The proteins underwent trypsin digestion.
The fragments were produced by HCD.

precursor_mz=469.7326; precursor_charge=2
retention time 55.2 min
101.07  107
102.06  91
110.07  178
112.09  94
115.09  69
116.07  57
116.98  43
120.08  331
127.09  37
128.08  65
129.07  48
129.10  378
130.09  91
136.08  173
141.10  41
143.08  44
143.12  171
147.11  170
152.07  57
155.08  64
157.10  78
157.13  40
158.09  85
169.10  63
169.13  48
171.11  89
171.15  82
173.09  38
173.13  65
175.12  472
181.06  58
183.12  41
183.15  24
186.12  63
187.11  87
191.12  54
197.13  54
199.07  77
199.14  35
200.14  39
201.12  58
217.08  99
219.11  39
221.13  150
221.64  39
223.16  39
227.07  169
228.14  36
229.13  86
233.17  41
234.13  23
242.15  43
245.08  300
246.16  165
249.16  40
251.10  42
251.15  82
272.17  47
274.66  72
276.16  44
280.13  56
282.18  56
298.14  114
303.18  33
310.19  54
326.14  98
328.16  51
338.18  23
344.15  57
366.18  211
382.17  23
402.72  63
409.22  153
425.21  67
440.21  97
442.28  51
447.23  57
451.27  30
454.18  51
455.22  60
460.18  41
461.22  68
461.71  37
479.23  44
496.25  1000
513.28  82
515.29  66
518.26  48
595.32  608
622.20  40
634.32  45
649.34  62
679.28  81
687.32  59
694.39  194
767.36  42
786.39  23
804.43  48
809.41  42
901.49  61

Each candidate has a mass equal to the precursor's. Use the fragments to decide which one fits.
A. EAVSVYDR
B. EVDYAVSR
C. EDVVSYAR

Option C.

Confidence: 0.99
Labelled peaks:
mz,ion
102.06,a1
112.09,imm R-NH3
136.08,imm Y
158.09,y1-NH3
169.10,internal VS-H2O
171.15,internal VV-CO
175.12,y1
187.11,internal VS
199.14,internal VV
217.08,a2
227.07,b2-H2O
229.13,y2-NH3
245.08,b2
246.16,y2
251.10,internal SY
326.14,b3-H2O
344.15,b3
409.22,y3
461.22,prec-NH3²⁺
479.23,y4-NH3
496.25,y4
595.32,y5
694.39,y6
809.41,y7